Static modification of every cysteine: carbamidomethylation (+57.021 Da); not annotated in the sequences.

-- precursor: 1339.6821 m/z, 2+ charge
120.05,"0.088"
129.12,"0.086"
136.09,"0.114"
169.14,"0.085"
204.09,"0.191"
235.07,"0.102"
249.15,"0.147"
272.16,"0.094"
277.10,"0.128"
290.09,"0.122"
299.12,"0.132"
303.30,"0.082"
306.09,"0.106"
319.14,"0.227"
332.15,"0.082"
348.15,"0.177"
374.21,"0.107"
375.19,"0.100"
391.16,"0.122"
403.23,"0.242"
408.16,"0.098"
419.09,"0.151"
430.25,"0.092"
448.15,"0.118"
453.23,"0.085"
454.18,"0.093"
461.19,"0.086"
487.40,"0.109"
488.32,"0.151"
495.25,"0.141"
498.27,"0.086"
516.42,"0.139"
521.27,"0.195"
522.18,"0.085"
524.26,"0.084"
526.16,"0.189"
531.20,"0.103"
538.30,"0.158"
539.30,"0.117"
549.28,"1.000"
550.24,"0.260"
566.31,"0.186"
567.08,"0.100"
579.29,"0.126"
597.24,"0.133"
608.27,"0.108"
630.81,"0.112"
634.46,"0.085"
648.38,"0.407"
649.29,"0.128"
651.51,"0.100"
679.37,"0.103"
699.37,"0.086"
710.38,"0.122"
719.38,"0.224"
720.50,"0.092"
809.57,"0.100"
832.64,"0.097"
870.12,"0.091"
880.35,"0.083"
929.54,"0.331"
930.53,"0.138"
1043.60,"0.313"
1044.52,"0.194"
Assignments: 204.09 is y2; 319.14 is y3; 448.15 is y4; 549.28 is y5; 648.38 is y6; 719.38 is y7; 929.54 is y9; 1043.60 is y10; 277.10 is b2; 348.15 is b3; 419.09 is b4; 566.31 is b5; 679.37 is b6; 129.12 is y1-18; 430.25 is y4-18; 531.20 is y5-18; 249.15 is a2; 391.16 is a4; 538.30 is a5; 120.05 is imm(F); 136.09 is imm(Y); 550.24 is y5 isotope; 649.29 is y6 isotope; 720.50 is y7 isotope; 930.53 is y9 isotope; 1044.52 is y10 isotope
Shortlist:
1. LYAAFLGTDAEQIEINPLAVTEDGK (confident)
Modifications: none | Chemical formula: C120H188N28O41 | Theoretical neutral mass: 2677.3487 Da | Error: +0.4 ppm | Precursor neutral mass: 2677.350 Da | Stretches of unproven order: L1-Y2, G7-I15, P17-L18, G24-K25

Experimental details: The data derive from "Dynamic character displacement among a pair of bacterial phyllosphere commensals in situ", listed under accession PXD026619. Organisms in this study: Rhizobium sp. Leaf68 and Sphingomonas sp. Leaf257. The protein sample was treated with trypsin for digestion. For these measurements the instrument was Orbitrap Fusion and fragmentation was done by HCD. The fragment scans are low resolution (about ±0.5 m/z).